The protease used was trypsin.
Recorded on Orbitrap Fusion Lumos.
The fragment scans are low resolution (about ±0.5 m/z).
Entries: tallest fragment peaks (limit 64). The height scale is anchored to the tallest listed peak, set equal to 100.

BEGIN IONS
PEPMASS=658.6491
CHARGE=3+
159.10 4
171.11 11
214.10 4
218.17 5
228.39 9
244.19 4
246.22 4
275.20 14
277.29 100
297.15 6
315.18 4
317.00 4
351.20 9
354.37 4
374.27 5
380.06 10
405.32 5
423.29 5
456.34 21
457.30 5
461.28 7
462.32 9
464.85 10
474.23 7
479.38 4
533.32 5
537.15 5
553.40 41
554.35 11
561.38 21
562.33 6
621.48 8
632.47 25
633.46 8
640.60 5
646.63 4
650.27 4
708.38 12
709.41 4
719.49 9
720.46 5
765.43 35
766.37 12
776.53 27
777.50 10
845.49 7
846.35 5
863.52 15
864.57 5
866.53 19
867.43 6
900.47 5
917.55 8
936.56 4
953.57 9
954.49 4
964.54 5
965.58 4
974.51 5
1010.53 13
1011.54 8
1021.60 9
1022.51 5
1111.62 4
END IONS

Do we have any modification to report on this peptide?
Yes, this peptide has carbamidomethylation on C16.

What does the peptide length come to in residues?
21 residues in total.

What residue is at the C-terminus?
Lysine (K)

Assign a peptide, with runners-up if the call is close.
RFTGVASGSTGSTGSC[Carbamidomethyl]SVGAK
P(correct): 0.99

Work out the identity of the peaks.
218.17  y2
275.20  y3
374.27  y4
405.32  b3
461.28  y5
462.32  b4
561.38  b5
562.33  b5 isotope
621.48  y6
632.47  b6
633.46  b6 isotope
708.38  y7
709.41  y7 isotope
719.49  b7
720.46  b7 isotope
765.43  y8
766.37  y8 isotope
776.53  b8
777.50  b8 isotope
845.49  b9-H2O
846.35  b9-H2O isotope
863.52  b9
864.57  b9 isotope
866.53  y9
867.43  y9 isotope
953.57  y10
954.49  y10 isotope
964.54  b10
1010.53  y11
1011.54  y11 isotope
1021.60  b11
1022.51  b11 isotope
1111.62  y12

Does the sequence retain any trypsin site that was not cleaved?
Count: 1. Location: after R1.

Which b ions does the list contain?
b3, b4, b5, b6, b7, b8, b9, b10 and b11.

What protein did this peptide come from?
Serine/threonine-protein kinase tousled-like 1 (TLK1, Q9UKI8), residues 66 to 86.